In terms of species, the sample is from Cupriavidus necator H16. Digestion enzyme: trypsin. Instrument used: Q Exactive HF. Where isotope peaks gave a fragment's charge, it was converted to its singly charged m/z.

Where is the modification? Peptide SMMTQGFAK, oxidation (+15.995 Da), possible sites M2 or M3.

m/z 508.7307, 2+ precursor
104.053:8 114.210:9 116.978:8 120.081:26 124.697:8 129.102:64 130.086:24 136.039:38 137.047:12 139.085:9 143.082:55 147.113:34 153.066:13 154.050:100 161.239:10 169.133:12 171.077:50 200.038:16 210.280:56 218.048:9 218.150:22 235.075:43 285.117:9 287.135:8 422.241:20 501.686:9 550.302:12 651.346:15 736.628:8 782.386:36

So it is M2: SM[+15.9949]MTQGFAK. Agreement with b_2 at 235.075 and y_7 at 782.386 is found for M2 but not for M3.

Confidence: 0.99
Peak labels: M immonium (104.053), F immonium (120.081), y_1-H2O (129.102), y_1-NH3 (130.086), y_1 (147.113), b_2-CH4SO (171.077), y_2 (218.150), b_2 (235.075), int TQG (287.135), y_4 (422.241), y_5 (550.302), y_6 (651.346), y_7 (782.386)